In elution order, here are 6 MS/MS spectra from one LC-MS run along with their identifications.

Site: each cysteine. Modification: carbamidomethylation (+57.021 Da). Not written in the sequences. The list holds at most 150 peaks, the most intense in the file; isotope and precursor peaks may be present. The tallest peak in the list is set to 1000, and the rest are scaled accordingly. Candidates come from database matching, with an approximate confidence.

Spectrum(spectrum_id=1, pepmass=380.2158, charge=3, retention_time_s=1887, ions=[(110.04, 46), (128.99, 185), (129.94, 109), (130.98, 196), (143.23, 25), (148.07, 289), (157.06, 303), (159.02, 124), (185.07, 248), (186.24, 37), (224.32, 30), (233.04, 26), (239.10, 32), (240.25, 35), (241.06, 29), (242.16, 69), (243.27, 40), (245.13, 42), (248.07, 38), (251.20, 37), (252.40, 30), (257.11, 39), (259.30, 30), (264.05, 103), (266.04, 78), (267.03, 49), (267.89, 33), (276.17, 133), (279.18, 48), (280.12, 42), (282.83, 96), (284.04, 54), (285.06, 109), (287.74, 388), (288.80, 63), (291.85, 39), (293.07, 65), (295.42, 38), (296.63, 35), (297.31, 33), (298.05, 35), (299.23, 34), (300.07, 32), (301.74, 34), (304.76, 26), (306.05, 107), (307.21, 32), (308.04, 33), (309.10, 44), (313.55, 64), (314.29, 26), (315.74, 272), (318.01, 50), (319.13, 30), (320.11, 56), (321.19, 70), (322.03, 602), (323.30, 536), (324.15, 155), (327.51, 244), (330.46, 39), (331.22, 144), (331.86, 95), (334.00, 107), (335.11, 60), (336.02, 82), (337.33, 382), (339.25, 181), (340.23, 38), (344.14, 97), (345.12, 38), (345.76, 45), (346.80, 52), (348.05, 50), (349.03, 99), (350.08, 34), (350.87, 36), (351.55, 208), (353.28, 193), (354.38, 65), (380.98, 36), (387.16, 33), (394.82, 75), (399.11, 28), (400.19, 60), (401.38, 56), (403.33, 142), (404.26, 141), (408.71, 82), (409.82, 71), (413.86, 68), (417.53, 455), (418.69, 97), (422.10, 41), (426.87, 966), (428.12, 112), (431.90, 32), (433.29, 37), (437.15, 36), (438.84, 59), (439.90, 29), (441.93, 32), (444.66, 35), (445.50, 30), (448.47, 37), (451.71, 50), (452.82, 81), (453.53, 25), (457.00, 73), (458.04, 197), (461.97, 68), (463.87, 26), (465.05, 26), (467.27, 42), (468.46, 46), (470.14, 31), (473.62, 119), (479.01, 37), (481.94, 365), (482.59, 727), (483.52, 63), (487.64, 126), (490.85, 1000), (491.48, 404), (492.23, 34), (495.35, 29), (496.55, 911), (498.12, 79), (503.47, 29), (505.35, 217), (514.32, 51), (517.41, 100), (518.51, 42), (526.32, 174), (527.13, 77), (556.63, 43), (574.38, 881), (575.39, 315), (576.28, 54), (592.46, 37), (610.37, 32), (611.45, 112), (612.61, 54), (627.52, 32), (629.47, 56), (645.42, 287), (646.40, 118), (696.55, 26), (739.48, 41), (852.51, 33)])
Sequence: SAKLLRNAHE
P(correct): 0.99
Alternative assignments: none close
Modified residues: none; Share of listed intensity explained: 24%; Order not fixed by the main ion series: L5-R6, N7-A8
Fragment annotation:
y8 2+	490.85
y7 2+	426.87
b9 2+	496.55
y1	148.07
y9 3+	351.55
a2	130.98
y9 2+	526.32
b2	159.02
b8 2+	428.12
y2	285.06
b4	400.19
imm H	110.04
y6	739.48
y7	852.51
y4	470.14

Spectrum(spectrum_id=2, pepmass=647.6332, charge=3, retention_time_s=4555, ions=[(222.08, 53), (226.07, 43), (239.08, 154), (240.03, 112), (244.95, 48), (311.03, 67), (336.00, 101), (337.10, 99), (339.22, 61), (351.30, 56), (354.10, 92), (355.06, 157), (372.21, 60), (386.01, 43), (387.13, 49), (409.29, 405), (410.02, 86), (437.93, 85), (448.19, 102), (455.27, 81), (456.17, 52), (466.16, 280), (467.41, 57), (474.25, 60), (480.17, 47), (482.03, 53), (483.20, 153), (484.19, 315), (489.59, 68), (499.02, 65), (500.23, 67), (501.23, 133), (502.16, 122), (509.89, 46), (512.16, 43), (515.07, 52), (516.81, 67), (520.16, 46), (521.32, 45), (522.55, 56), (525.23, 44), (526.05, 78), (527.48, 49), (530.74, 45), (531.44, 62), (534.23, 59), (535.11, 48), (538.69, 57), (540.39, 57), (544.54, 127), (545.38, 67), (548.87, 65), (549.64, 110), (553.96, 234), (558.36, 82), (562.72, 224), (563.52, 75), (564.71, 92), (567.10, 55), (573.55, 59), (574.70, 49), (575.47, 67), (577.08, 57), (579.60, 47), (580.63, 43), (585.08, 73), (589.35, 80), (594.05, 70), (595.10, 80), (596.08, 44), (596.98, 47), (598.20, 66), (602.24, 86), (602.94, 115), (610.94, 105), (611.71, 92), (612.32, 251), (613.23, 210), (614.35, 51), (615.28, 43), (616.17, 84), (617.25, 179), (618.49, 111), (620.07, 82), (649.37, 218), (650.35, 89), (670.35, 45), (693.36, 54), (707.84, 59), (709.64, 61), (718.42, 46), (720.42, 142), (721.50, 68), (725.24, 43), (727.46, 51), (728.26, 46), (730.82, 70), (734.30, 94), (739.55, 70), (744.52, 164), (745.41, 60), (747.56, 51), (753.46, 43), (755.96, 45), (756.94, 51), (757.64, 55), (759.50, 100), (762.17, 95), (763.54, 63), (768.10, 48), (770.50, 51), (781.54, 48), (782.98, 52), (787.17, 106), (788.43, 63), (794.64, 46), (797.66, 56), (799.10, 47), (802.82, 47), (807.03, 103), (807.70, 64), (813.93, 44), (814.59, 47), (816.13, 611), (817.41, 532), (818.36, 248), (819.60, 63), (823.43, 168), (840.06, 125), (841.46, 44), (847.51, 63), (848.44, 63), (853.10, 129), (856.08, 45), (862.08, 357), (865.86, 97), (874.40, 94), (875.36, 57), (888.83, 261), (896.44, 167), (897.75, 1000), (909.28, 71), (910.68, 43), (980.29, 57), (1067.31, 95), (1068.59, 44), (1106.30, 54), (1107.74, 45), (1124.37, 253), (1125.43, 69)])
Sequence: AFGM(ox)HTFGDSGPAPKLYE
P(correct): 0.98
Alternative assignments: none close
Modified residues: oxidation on M4; Share of listed intensity explained: 33%; Order not fixed by the main ion series: A1-F2, G3-D9, A13-K15
Fragment annotation:
b17 2+	897.75
b16 2+	816.13
y7	817.41
y7 2+	409.29
y16 2+	862.08
b11	1124.37
y7 isotope	818.36
b11-H2O 2+	553.96
b11 2+	562.72
y6	720.42
b16 3+	544.54
b16-H2O 2+	807.03
b15 2+	759.50
b10	1067.31
y8	874.40
y8 2+	437.93
b11 isotope	1125.43
y6 isotope	721.50
y2	311.03
b9	980.29
y8 isotope	875.36

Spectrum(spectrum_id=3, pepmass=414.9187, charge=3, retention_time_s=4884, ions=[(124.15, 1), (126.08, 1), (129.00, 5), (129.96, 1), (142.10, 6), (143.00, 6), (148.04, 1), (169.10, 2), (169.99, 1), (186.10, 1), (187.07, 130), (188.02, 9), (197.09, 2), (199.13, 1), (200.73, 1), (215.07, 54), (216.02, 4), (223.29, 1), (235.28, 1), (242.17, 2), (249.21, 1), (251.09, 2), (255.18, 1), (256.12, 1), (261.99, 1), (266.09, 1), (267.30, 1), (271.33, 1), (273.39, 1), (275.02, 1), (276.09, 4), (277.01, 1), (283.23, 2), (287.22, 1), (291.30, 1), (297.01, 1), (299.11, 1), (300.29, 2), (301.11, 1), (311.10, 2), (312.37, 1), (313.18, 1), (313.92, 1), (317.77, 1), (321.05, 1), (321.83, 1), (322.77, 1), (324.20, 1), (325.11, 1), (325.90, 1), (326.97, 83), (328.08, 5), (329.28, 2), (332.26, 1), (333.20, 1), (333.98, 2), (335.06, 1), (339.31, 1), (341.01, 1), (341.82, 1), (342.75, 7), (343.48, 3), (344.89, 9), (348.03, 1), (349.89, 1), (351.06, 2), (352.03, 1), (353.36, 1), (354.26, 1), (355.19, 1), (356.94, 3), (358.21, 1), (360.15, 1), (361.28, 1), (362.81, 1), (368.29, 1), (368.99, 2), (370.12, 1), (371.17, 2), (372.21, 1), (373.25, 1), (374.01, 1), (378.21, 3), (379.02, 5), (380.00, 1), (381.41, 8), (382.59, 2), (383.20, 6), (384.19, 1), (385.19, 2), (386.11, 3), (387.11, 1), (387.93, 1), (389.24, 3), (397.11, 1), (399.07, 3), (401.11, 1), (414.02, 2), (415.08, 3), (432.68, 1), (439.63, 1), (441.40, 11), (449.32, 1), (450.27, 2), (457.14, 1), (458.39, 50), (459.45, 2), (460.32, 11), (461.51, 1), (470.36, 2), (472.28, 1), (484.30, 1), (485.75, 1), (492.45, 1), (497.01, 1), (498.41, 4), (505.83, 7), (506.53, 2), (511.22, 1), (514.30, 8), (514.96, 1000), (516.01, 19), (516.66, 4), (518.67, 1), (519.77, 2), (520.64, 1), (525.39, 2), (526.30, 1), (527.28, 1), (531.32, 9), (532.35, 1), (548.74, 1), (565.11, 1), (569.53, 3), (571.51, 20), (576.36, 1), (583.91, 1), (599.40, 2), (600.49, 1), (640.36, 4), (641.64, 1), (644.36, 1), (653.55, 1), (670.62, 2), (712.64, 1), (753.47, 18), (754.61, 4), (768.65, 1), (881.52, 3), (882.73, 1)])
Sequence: TIIDRIAALKE
P(correct): 0.90
Alternative assignments: none close
Modified residues: none; Share of listed intensity explained: 76%; Order not fixed by the main ion series: D4-E11
Fragment annotation:
y9 2+	514.96
a2	187.07
b2	215.07
y8 2+	458.39
y10 2+	571.51

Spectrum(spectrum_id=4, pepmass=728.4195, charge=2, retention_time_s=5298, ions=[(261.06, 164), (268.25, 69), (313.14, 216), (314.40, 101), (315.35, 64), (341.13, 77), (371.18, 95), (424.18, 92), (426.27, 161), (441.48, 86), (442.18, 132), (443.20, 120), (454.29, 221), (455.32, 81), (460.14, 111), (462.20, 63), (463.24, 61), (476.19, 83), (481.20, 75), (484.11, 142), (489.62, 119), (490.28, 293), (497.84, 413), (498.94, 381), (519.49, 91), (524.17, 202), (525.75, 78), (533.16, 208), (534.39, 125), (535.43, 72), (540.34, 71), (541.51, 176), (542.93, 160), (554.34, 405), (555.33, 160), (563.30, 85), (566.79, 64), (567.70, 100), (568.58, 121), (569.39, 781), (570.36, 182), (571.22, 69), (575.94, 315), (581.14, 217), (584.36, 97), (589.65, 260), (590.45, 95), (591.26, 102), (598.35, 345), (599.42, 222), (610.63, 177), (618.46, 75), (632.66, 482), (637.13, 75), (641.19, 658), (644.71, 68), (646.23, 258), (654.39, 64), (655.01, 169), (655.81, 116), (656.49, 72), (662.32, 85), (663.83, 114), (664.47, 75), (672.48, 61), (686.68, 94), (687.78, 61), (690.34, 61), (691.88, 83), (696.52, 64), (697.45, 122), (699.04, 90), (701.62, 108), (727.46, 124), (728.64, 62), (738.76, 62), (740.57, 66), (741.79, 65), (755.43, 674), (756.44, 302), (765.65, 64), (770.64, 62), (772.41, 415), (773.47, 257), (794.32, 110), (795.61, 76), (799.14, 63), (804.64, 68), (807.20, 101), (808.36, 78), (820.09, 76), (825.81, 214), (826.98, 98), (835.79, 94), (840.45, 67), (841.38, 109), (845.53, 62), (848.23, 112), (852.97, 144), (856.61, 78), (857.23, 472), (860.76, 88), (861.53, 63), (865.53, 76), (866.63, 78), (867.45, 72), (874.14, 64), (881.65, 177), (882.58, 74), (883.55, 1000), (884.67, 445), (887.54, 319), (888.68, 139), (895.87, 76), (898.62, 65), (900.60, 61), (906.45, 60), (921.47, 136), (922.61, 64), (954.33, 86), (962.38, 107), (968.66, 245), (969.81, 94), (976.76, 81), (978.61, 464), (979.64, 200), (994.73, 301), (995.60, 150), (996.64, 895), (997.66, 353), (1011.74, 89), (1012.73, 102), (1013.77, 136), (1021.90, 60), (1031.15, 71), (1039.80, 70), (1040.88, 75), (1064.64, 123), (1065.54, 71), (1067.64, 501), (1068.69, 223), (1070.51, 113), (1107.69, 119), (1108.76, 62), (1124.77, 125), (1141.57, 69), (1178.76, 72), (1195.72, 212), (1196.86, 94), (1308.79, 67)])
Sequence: LAIRDWKIAQLE
P(correct): 0.99
Alternative assignments: none close
Modified residues: none; Share of listed intensity explained: 33%; Order not fixed by the main ion series: L1-R4
Fragment annotation:
b7	883.55
b8	996.64
b5	569.39
b6	755.43
b9	1067.64
b8-H2O	978.61
b7 isotope	884.67
b8 isotope	997.66
b10 2+	598.35
y7	887.54
b6 isotope	756.44
b9 isotope	1068.69
b4	454.29
b10	1195.72
b5 isotope	570.36
y2	261.06
a4	426.27
y7 isotope	888.68
y4	460.14
y3-H2O	371.18
b10 isotope	1196.86
b4 isotope	455.32
b7-H2O	865.53
b10-NH3	1178.76
y9-NH3	1141.57
b11	1308.79

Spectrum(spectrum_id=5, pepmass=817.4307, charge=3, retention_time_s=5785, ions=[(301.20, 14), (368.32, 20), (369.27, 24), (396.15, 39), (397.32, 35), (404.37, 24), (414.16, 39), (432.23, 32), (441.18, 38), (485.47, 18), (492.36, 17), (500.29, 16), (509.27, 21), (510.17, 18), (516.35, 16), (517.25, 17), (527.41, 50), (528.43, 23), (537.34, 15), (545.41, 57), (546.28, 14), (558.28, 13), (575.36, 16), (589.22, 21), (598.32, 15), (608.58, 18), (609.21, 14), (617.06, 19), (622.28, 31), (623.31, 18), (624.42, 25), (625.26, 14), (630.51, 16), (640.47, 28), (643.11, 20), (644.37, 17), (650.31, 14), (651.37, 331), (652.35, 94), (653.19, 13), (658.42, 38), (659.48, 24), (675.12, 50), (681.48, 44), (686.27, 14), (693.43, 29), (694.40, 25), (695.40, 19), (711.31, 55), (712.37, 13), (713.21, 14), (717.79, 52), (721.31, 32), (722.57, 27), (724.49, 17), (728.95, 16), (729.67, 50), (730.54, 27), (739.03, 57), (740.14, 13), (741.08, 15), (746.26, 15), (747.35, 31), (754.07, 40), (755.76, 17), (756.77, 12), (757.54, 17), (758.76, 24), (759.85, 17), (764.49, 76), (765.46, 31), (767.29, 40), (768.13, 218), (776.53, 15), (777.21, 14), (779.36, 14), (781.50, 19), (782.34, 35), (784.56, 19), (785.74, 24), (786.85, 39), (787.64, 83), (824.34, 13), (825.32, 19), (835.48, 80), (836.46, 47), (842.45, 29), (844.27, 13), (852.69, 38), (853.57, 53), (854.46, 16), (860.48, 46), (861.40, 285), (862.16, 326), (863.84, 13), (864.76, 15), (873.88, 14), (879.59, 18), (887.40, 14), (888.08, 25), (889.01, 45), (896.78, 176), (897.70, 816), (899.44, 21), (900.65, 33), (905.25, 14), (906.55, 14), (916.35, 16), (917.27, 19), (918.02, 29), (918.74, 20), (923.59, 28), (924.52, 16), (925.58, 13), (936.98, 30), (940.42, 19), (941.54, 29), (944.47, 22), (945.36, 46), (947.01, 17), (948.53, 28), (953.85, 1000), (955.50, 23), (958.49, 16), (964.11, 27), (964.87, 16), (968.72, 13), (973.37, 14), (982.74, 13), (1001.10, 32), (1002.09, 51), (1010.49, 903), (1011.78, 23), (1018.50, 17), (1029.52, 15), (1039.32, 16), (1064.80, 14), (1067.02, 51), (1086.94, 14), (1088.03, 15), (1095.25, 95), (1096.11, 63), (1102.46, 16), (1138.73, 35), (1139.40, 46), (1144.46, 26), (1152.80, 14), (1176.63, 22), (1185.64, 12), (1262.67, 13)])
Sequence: SSSGIIIAMGGQTANNIALPLHRE
P(correct): 0.99
Alternative assignments: none close
Modified residues: none; Share of listed intensity explained: 46%; Order not fixed by the main ion series: G4-I5, Q12-A14, P20-L21, H22-E24
Fragment annotation:
y18 2+	953.85
y19 2+	1010.49
y5	651.37
y16 2+	861.40
y17 2+	896.78
y21 2+	1095.25
y5 isotope	652.35
y15-NH3 2+	787.64
y7	835.48
y6	764.49
b6	545.41
y13 2+	739.03
y7 isotope	836.46
b9	860.48
y3	441.18
b7	658.42
y22 2+	1138.73
b5	432.23
y6 isotope	765.46
b9-H2O	842.45
y8	948.53
y10	1176.63
b6 isotope	546.28

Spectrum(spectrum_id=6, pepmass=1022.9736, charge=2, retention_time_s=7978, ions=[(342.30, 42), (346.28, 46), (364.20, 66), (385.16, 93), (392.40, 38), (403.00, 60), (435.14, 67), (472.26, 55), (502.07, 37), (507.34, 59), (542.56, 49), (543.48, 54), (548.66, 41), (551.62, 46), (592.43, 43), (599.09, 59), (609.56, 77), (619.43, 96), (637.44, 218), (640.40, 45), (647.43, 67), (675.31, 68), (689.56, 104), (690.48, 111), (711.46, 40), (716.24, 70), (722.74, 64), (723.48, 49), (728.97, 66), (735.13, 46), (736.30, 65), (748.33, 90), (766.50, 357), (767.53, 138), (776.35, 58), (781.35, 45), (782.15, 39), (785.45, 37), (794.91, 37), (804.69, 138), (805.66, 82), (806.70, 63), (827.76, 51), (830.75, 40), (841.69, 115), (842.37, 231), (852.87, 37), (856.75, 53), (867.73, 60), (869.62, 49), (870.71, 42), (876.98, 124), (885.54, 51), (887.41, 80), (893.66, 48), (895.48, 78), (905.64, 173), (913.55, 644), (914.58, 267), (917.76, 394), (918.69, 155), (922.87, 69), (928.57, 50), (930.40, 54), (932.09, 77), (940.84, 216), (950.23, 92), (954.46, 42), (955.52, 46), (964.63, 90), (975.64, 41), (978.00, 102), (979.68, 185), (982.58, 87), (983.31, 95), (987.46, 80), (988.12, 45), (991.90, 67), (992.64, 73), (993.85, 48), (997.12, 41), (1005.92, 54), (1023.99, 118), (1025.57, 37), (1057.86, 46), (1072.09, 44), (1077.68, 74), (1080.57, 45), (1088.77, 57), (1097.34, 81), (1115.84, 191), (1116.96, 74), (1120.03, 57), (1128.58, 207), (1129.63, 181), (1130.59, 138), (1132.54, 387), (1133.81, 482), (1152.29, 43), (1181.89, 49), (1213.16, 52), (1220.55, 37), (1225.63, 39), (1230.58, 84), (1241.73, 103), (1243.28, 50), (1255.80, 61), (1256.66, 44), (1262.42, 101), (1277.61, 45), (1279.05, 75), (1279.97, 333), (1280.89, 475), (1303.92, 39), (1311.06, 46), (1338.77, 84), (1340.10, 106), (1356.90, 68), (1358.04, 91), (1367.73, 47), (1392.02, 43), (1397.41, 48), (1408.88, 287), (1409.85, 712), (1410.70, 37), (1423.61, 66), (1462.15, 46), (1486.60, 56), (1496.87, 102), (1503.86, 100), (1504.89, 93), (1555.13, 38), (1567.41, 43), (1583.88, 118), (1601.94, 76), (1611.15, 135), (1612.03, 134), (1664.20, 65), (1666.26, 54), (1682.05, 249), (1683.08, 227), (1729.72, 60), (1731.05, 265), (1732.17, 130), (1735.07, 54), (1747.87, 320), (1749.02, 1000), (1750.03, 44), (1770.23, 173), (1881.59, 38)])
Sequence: ALLPFFDLTNFESDASEE
P(correct): 0.99
Alternative assignments: none close
Modified residues: none; Share of listed intensity explained: 31%; Order not fixed by the main ion series: A1-L3, P4-F5, T9-N10, S13-A15, S16-E18
Fragment annotation:
y8	913.55
b8	917.76
y7	766.50
b11	1279.97
y15	1747.87
b12	1408.88
y8 isotope	914.58
b15	1682.05
b15 isotope	1683.08
y6	637.44
y10	1128.58
b10-NH3	1115.84
y10 isotope	1129.63
b8 isotope	918.69
y7 isotope	767.53
b7	804.69
b6	689.56
y11	1241.73
y13	1503.86
y6-H2O	619.43
y13 isotope	1504.89
y12-H2O	1338.77
b7 isotope	805.66
y8-H2O	895.48
b10-NH3 isotope	1116.96
b5	542.56
y3-H2O	346.28

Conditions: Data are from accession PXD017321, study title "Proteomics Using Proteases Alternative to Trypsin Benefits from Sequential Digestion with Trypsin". Taxonomy: Schizosaccharomyces pombe OY26. Cells lysed in RIPA with protease inhibitors, short in-gel run on 4-12% Bis-Tris gel, reduction/alkylation, in-gel digestion (AspN or GluC, 16 h), C18 StageTip desalting; nanoLC C18 110 min gradient, Orbitrap Elite, top-20 CID in ion trap. Recorded for this sample: strain: oy26; material: whole cell lysate; extract: in-gel digest with GluC. Digestion was done with Glu-C. Instrument: LTQ Orbitrap Elite; fragmentation: CID. Fragment tolerance: 0.5 m/z.